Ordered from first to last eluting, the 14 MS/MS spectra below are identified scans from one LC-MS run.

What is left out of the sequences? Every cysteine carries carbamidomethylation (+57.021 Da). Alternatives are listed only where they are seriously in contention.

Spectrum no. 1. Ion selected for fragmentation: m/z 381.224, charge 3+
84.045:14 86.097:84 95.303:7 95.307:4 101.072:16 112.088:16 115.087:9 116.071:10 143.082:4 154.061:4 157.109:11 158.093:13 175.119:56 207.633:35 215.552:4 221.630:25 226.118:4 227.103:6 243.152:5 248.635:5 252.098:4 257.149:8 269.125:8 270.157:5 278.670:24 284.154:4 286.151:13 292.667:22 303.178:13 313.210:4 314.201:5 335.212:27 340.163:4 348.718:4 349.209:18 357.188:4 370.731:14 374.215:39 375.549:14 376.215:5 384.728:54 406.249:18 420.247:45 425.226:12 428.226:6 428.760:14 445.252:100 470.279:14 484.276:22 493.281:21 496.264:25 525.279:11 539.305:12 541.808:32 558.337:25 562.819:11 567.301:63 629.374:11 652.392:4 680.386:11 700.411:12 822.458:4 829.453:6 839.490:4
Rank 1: RREAAIAAQR, 99%
Residues whose order the peaks leave open: none
Peaks accounted for:
- 84.05: Imm-E-H2O
- 86.10: Imm-L/I
- 101.07: Imm-Q
- 112.09: Imm-R-NH3
- 115.09: internal AA-CO
- 143.08: internal AA
- 157.11: b2^2
- 158.09: y1-NH3
- 175.12: y1
- 221.63: b3^2
- 248.64: b4-NH3^2
- 257.15: b4^2
- 284.15: b5-NH3^2
- 286.15: y2-NH3
- 292.67: b5^2
- 303.18: y2
- 313.21: b2
- 349.21: b6^2
- 357.19: y3-NH3
- 374.22: y3
- 375.55: parent-NH3^3
- 376.22: b7-NH3^2
- 384.73: b7^2
- 420.25: b8^2
- 425.23: b3-NH3
- 428.23: y4-NH3
- 445.25: y4
- 484.28: b9^2
- 493.28: y9^2
- 496.26: b4-NH3
- 558.34: y5
- 567.30: b5-NH3
- 629.37: y6
- 680.39: b6-NH3
- 700.41: y7
- 822.46: b8-NH3
- 829.45: y8
- 839.49: b8

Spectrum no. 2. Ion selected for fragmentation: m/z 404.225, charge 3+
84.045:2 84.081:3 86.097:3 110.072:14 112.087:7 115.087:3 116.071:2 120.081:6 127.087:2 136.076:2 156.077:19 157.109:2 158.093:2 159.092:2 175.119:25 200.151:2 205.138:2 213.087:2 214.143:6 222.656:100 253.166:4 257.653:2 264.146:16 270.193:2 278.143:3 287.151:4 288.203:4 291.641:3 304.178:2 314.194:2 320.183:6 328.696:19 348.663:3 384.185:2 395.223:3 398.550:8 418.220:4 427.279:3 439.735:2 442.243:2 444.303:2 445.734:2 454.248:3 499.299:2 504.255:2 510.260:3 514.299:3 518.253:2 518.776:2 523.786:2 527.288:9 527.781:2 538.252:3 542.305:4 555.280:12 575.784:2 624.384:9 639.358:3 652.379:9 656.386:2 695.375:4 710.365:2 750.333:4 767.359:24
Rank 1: FRNHPDLRR, 98%
Organism: Candidatus Nitrospira
Residues whose order the peaks leave open: F1-R2, P5-D6, L7-R8
Peaks accounted for:
- 86.10: Imm-L/I
- 110.07: Imm-H
- 112.09: Imm-R-NH3
- 120.08: Imm-F
- 157.11: y1-H2O
- 158.09: y1-NH3
- 175.12: y1
- 213.09: internal PD
- 214.14: y3-NH3^2
- 222.66: y3^2
- 270.19: internal LR
- 278.14: b4^2
- 287.15: b2-NH3
- 304.18: b2
- 314.19: y2-NH3
- 320.18: y5-NH3^2
- 328.70: y5^2
- 384.19: b6^2
- 398.55: parent-NH3^3
- 418.22: b3
- 427.28: y3-NH3
- 444.30: y3
- 445.73: y7-NH3^2
- 454.25: y7^2
- 510.26: b8-NH3^2
- 518.78: b8^2
- 523.79: y8-NH3^2
- 527.29: a4
- 538.25: b4-NH3
- 542.31: y4-NH3
- 555.28: b4
- 639.36: y5-NH3
- 656.39: y5
- 750.33: b6-NH3
- 767.36: b6

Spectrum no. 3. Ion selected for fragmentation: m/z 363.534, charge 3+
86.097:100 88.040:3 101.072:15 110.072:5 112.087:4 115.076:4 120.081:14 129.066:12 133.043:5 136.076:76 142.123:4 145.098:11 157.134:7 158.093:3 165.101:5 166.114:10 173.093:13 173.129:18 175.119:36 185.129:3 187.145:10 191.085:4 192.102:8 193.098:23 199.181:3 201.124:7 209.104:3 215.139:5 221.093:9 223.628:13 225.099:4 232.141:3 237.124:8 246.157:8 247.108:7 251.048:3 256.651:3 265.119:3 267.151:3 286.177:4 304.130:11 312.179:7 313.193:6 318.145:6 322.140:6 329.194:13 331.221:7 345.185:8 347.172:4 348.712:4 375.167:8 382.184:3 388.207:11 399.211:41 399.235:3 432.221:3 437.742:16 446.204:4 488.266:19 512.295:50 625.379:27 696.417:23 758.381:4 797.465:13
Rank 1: AGYTAIISHR, 99%
Organism: Candidatus Nitrospira
Residues whose order the peaks leave open: A1-G2
Peaks accounted for:
- 86.10: Imm-L/I
- 101.07: a2
- 110.07: Imm-H
- 112.09: Imm-R-NH3
- 129.07: b2
- 136.08: Imm-Y
- 145.10: internal TA-CO
- 157.13: internal AI-CO
- 158.09: y1-NH3
- 173.09: internal TA
- 173.13: internal IS-CO
- 175.12: y1
- 185.13: internal AI
- 193.10: internal GY-CO
- 201.12: internal IS
- 221.09: internal GY
- 225.10: internal SH
- 237.12: internal YT-CO
- 247.11: internal YT-H2O
- 256.65: y4^2
- 265.12: internal YT
- 286.18: internal TAI
- 304.13: internal GYT-H2O
- 312.18: y2
- 313.19: y5^2
- 322.14: internal GYT
- 348.71: y6^2
- 375.17: b4-H2O
- 382.18: y3-NH3
- 399.21: y3
- 399.24: y7^2
- 446.20: b5-H2O
- 512.30: y4
- 625.38: y5
- 696.42: y6
- 797.47: y7

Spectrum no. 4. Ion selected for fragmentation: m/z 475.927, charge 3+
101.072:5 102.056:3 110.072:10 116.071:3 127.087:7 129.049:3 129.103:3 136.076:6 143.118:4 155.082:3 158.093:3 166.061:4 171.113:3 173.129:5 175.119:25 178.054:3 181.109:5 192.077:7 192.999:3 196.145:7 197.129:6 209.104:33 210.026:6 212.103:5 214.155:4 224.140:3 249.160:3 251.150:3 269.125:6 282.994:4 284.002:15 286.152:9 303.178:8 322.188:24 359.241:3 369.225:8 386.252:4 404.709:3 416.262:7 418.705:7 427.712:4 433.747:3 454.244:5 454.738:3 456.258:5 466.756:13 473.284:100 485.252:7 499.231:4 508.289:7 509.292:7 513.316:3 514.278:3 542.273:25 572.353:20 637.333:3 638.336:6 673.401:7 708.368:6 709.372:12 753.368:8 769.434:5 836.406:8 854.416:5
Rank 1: AHLYGPNTVGLQR, 99%
Organism: Candidatus Nitrospira
Residues whose order the peaks leave open: A1-H2, P6-N7
Peaks accounted for:
- 101.07: Imm-Q
- 110.07: Imm-H
- 127.09: internal GP-CO
- 136.08: Imm-Y
- 143.12: internal GL-CO
- 155.08: internal GP
- 158.09: y1-NH3
- 171.11: internal GL
- 175.12: y1
- 181.11: a2
- 209.10: b2
- 212.10: internal PN
- 251.15: internal HL
- 269.13: internal GPN
- 286.15: y2-NH3
- 303.18: y2
- 322.19: b3
- 416.26: y3
- 418.71: b8-H2O^2
- 427.71: b8^2
- 433.75: y8-H2O^2
- 456.26: y4-NH3
- 473.28: y4
- 485.25: b4
- 514.28: a5
- 542.27: b5
- 572.35: y5
- 673.40: y6
- 753.37: b7
- 769.43: y7-H2O
- 836.41: b8-H2O
- 854.42: b8

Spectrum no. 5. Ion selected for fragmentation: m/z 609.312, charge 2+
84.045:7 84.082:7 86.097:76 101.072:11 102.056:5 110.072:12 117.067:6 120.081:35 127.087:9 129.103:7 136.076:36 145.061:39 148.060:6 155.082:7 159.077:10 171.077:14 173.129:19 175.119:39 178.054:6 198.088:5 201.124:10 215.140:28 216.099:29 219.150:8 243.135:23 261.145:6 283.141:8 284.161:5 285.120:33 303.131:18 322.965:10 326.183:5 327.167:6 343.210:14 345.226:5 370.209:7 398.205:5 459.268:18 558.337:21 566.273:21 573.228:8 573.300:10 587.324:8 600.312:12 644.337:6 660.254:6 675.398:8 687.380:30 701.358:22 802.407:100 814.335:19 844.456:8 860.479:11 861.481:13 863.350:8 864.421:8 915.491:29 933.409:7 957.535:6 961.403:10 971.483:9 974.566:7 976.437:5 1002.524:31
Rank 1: SGASIDEVNAVR, 99%
Organism: Candidatus Nitrospira
Residues whose order the peaks leave open: S1-G2, A10-V11
Peaks accounted for:
- 84.05: Imm-E-H2O
- 86.10: Imm-L/I
- 102.06: Imm-E
- 117.07: a2
- 145.06: b2
- 159.08: internal AS
- 173.13: internal SI-CO
- 175.12: y1
- 198.09: b3-H2O
- 201.12: internal SI
- 216.10: b3
- 285.12: b4-H2O
- 303.13: b4
- 345.23: y3
- 398.21: b5-H2O
- 459.27: y4
- 558.34: y5
- 600.31: parent-H2O^2
- 687.38: y6
- 802.41: y7
- 915.49: y8
- 1002.52: y9
Likely also present: RDEGDSPGFYGATEPAR, 3+, precursor 608.95. Ions: y3 343.21, b5 573.23, y5 573.30, y6 644.34, y7 701.36, b8 814.34, y8 864.42, b9 961.40

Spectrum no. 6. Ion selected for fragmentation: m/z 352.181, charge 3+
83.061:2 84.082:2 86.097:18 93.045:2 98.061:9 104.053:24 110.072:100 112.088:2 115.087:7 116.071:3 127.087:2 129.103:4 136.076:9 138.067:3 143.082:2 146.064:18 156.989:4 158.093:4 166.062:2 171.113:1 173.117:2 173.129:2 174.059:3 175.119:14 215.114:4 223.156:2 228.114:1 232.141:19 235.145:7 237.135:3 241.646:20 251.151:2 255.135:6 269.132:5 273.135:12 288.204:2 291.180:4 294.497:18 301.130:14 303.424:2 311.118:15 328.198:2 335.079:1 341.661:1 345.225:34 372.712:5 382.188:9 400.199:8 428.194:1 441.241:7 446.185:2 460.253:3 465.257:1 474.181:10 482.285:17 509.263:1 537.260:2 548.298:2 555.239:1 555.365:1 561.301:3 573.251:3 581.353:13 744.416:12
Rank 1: [+42.0106]-MHYVHLGR, 99%
Organism: Candidatus Nitrospira
Residues whose order the peaks leave open: none
Peaks accounted for:
- 86.10: Imm-L/I
- 104.05: Imm-M
- 110.07: Imm-H
- 112.09: Imm-R-NH3
- 136.08: Imm-Y
- 146.06: a1
- 158.09: y1-NH3
- 171.11: internal LG
- 173.12: y3^2
- 174.06: b1
- 175.12: y1
- 215.11: y2-NH3
- 223.16: internal HL-CO
- 232.14: y2
- 237.14: internal VH
- 241.65: y4^2
- 251.15: internal HL
- 273.14: internal HY-CO
- 291.18: y5^2
- 294.50: y7^3
- 301.13: internal HY
- 311.12: b2
- 328.20: y3-NH3
- 345.23: y3
- 372.71: y6^2
- 400.20: internal HYV
- 441.24: y7^2
- 446.19: a3
- 465.26: y4-NH3
- 474.18: b3
- 482.29: y4
- 537.26: internal HYVH
- 555.24: b4-H2O
- 573.25: b4
- 581.35: y5
- 744.42: y6

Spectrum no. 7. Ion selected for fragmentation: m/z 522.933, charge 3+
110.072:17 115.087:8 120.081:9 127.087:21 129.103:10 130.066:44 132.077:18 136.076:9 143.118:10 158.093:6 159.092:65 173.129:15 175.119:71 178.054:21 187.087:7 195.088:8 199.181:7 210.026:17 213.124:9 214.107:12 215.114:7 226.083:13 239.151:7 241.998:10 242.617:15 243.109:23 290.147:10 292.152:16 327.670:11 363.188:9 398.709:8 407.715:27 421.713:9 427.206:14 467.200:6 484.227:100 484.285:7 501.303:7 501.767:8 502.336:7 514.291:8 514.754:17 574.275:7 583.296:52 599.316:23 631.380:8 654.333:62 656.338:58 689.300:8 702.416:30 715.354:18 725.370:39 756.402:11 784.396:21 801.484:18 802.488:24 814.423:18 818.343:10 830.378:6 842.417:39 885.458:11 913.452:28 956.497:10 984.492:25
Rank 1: VRLDDGWAAVGHDR, 99%
Organism: Candidatus Nitrospira
Residues whose order the peaks leave open: V1-D4
Peaks accounted for:
- 110.07: Imm-H
- 158.09: y1-NH3
- 159.09: Imm-W
- 175.12: y1
- 195.09: internal GH
- 214.11: y3^2
- 239.15: b2-NH3
- 242.62: y4^2
- 290.15: y2
- 292.15: y5^2
- 327.67: y6^2
- 363.19: y7^2
- 421.71: b7^2
- 427.21: y3
- 467.20: y4-NH3
- 484.23: y4
- 484.29: b4
- 583.30: y5
- 599.32: b5
- 654.33: y6
- 656.34: b6
- 725.37: y7
- 814.42: a7
- 842.42: b7
- 885.46: a8
- 913.45: b8
- 956.50: a9
- 984.49: b9
Likely also present: NQVAELTLR, 2+, precursor 522.30. Ions: b2 243.11, y4 502.34, y5 631.38, y6 702.42, y7 801.48

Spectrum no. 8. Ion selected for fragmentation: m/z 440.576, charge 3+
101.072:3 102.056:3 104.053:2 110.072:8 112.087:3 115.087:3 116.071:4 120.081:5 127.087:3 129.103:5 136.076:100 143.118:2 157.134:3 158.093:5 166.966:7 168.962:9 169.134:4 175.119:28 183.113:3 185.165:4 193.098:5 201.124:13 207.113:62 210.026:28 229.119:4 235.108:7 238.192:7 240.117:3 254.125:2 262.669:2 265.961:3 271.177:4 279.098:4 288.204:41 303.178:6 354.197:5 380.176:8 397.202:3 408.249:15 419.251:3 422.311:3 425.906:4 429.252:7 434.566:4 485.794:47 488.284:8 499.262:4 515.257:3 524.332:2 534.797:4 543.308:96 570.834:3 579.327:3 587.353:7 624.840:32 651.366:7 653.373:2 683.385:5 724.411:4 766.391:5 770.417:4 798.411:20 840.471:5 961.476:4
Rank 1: AYDLNRVAELR, 99%
Organism: Candidatus Nitrospira
Residues whose order the peaks leave open: N5-R6, A8-E9
Peaks accounted for:
- 102.06: Imm-E
- 112.09: Imm-R-NH3
- 136.08: Imm-Y
- 158.09: y1-NH3
- 175.12: y1
- 201.12: internal DL-CO
- 207.11: a2
- 229.12: internal DL
- 235.11: b2
- 271.18: y2-NH3
- 279.10: internal YD
- 288.20: y2
- 429.25: y7^2
- 485.79: y8^2
- 488.28: y4
- 499.26: internal DLNR
- 534.80: y9-NH3^2
- 543.31: y9^2
- 587.35: y5
- 624.84: y10^2
- 840.47: y7-NH3

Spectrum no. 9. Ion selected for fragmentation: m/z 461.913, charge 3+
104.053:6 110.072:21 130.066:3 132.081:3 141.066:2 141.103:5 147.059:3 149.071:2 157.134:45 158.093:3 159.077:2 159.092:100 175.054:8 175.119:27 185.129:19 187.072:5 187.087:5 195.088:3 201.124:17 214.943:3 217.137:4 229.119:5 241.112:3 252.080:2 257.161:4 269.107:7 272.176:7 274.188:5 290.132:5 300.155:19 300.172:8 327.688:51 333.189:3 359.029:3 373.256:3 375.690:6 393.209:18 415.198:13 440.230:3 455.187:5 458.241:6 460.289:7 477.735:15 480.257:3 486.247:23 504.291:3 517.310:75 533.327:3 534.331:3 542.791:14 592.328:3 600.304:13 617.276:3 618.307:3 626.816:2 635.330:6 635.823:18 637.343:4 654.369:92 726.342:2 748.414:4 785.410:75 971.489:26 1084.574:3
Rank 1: IADLWMHGSVVR, 99%
Organism: Candidatus Nitrospira
Residues whose order the peaks leave open: none
Peaks accounted for:
- 104.05: Imm-M
- 110.07: Imm-H
- 157.13: a2
- 158.09: y1-NH3
- 159.08: internal AD-CO
- 159.09: Imm-W
- 175.12: y1
- 185.13: b2
- 187.07: internal AD
- 195.09: internal HG
- 201.12: internal DL-CO
- 229.12: internal DL
- 241.11: internal MH-CO
- 257.16: y2-NH3
- 269.11: internal MH
- 272.18: internal LW-CO
- 274.19: y2
- 300.16: b3
- 300.17: internal LW
- 327.69: y6^2
- 373.26: y3
- 393.21: y7^2
- 415.20: internal DLW
- 455.19: internal WMH
- 460.29: y4
- 477.74: y8-NH3^2
- 486.25: y8^2
- 517.31: y5
- 542.79: y9^2
- 600.30: y10^2
- 626.82: y11-H2O^2
- 635.82: y11^2
- 637.34: y6-NH3
- 654.37: y6
- 785.41: y7
- 971.49: y8
- 1084.57: y9

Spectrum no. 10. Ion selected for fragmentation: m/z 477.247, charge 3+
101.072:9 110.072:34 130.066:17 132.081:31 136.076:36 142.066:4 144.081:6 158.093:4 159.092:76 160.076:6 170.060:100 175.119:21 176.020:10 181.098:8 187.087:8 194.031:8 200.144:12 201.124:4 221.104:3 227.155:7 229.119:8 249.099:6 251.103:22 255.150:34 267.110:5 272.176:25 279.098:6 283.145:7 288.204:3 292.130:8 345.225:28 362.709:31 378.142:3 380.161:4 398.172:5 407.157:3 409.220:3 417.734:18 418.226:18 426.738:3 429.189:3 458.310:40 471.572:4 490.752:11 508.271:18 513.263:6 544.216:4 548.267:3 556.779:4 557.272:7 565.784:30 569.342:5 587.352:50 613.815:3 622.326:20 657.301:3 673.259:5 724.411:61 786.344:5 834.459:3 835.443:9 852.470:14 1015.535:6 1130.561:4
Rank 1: WLDYQHEIGLR, 99%
Organism: Candidatus Nitrospira
Residues whose order the peaks leave open: none
Peaks accounted for:
- 101.07: Imm-Q
- 110.07: Imm-H
- 136.08: Imm-Y
- 158.09: y1-NH3
- 159.09: Imm-W
- 175.12: y1
- 201.12: internal LD-CO
- 229.12: internal LD
- 249.10: internal HE-H2O
- 251.10: internal DY-CO
- 267.11: internal HE
- 272.18: a2
- 279.10: internal DY
- 288.20: y2
- 292.13: internal YQ
- 345.23: y3
- 362.71: y6^2
- 407.16: internal DYQ
- 417.73: y7-H2O^2
- 418.23: y7-NH3^2
- 426.74: y7^2
- 429.19: internal YQH
- 458.31: y4
- 471.57: parent-NH3^3
- 508.27: y8^2
- 544.22: internal DYQH
- 556.78: y9-H2O^2
- 557.27: y9-NH3^2
- 565.78: y9^2
- 569.34: y5-H2O
- 587.35: y5
- 613.82: y10-NH3^2
- 622.33: y10^2
- 724.41: y6
- 834.46: y7-H2O
- 835.44: y7-NH3
- 852.47: y7
- 1015.54: y8
- 1130.56: y9

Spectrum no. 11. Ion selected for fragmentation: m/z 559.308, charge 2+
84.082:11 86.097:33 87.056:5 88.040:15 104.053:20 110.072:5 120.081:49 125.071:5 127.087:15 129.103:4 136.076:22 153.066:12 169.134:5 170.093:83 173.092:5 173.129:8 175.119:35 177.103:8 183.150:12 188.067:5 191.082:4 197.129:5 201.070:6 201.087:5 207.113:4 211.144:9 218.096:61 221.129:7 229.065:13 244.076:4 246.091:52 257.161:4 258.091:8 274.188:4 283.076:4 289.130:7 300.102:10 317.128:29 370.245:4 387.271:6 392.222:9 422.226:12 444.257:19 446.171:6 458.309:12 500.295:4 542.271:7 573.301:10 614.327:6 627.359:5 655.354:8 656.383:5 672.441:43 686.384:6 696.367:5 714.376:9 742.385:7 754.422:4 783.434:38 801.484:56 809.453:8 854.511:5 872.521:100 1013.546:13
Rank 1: NMAEITALVR, 99%
Organism: Candidatus Nitrospira
Residues whose order the peaks leave open: N1-M2, I5-T6
Peaks accounted for:
- 86.10: Imm-L/I
- 87.06: a1
- 104.05: Imm-M
- 173.09: internal TA
- 175.12: y1
- 201.09: internal AE
- 218.10: a2
- 229.07: b2-NH3
- 246.09: b2
- 257.16: y2-NH3
- 274.19: y2
- 289.13: a3
- 300.10: b3-NH3
- 317.13: b3
- 370.25: y3-NH3
- 387.27: y3
- 446.17: b4
- 458.31: y4
- 672.44: y6
- 801.48: y7
- 854.51: y8-H2O
- 872.52: y8

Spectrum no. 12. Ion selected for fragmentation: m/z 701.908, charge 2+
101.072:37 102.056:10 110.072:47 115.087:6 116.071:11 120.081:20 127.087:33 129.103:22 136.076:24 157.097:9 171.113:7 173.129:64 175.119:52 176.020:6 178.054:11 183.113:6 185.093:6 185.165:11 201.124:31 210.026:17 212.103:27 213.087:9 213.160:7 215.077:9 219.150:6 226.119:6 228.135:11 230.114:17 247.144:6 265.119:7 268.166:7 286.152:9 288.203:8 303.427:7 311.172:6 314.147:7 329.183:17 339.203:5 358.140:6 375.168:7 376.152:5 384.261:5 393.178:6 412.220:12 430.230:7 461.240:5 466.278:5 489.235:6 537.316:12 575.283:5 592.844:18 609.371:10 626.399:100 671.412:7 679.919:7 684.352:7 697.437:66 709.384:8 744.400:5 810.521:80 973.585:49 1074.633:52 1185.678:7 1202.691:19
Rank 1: TVQTYLAPGLALR, 99%
Organism: Candidatus Nitrospira
Residues whose order the peaks leave open: T1-V2, P8-A11
Peaks accounted for:
- 101.07: Imm-Q
- 136.08: Imm-Y
- 171.11: internal GL
- 173.13: a2
- 175.12: y1
- 183.11: b2-H2O
- 201.12: b2
- 212.10: internal QT-H2O
- 226.12: internal APG
- 228.14: internal VQ
- 230.11: internal QT
- 265.12: internal TY
- 268.17: internal PGL
- 288.20: y2
- 311.17: b3-H2O
- 329.18: b3
- 339.20: internal LAPG
- 375.17: internal QTY-H2O
- 393.18: internal QTY
- 412.22: b4-H2O
- 430.23: b4
- 575.28: b5-H2O
- 592.84: y11-H2O^2
- 609.37: y6-NH3
- 626.40: y6
- 697.44: y7
- 810.52: y8
- 973.59: y9
- 1074.63: y10
- 1202.69: y11

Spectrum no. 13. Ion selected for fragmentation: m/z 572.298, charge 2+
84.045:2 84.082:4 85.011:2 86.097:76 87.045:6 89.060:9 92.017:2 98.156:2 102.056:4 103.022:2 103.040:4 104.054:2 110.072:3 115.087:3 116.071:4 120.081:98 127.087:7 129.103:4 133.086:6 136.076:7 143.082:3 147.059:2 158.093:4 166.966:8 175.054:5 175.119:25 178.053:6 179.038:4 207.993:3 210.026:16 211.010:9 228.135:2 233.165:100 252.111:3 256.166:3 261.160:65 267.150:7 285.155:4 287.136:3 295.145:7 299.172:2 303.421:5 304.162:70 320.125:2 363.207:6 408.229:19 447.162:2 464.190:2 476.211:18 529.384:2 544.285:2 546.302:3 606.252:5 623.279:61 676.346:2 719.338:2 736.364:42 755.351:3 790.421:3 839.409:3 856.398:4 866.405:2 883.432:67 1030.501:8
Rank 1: LFFLFGDER, 99%
Organism: Candidatus Nitrospira
Residues whose order the peaks leave open: G6-D7
Peaks accounted for:
- 84.05: Imm-E-H2O
- 86.10: Imm-L/I
- 102.06: Imm-E
- 120.08: Imm-F
- 158.09: y1-NH3
- 175.12: y1
- 233.17: a2
- 261.16: b2
- 267.15: internal FF-CO
- 287.14: y2-NH3
- 295.15: internal FF
- 304.16: y2
- 320.13: internal FGD
- 408.23: b3
- 476.21: y4
- 606.25: y5-NH3
- 623.28: y5
- 719.34: y6-NH3
- 736.36: y6
- 866.41: y7-NH3
- 883.43: y7
- 1030.50: y8

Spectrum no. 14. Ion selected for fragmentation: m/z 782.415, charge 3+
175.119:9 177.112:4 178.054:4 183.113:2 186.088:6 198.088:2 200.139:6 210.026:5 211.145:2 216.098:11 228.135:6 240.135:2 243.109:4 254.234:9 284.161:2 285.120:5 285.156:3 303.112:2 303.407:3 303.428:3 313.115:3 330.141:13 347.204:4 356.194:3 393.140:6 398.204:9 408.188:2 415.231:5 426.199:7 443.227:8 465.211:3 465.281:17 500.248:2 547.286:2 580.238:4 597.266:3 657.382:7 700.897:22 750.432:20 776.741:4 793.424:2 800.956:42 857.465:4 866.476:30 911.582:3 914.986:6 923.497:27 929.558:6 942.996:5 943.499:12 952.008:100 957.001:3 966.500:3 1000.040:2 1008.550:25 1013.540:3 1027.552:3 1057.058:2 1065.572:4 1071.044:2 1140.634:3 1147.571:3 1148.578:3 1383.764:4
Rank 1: SGANLGNMTVSGVIDLLRAETAR, 99%
Organism: Candidatus Nitrospira
Residues whose order the peaks leave open: S1-A3, G12-D15, L16-R18, A19-E20, T21-A22
Peaks accounted for:
- 175.12: y1
- 186.09: internal AN
- 198.09: b3-H2O
- 200.14: internal NL-CO
- 216.10: b3
- 228.14: internal NL
- 243.11: internal GAN
- 285.16: internal NLG
- 303.11: internal GNM
- 313.12: b4-NH3
- 330.14: b4
- 347.20: y3
- 356.19: internal GANL
- 415.23: a5
- 426.20: b5-NH3
- 443.23: b5
- 465.28: y8^2
- 500.25: b6
- 547.29: y5
- 597.27: b7-NH3
- 657.38: y12^2
- 700.90: y13^2
- 750.43: y14^2
- 776.74: parent-NH3^3
- 800.96: y15^2
- 857.47: y16-H2O^2
- 866.48: y16^2
- 914.99: y17-NH3^2
- 923.50: y17^2
- 929.56: y8
- 943.00: y18-H2O^2
- 943.50: y18-NH3^2
- 952.01: y18^2
- 1000.04: y19-NH3^2
- 1008.55: y19^2
- 1027.55: y9-NH3
- 1057.06: y20-NH3^2
- 1065.57: y20^2
- 1140.63: y10-NH3
- 1383.76: y13-NH3

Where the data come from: Derived from Candidatus Nitrospira inopinata. The peptides come from proteins digested with trypsin. Tandem mass spectra were obtained on Q Exactive HF by means of HCD fragmentation.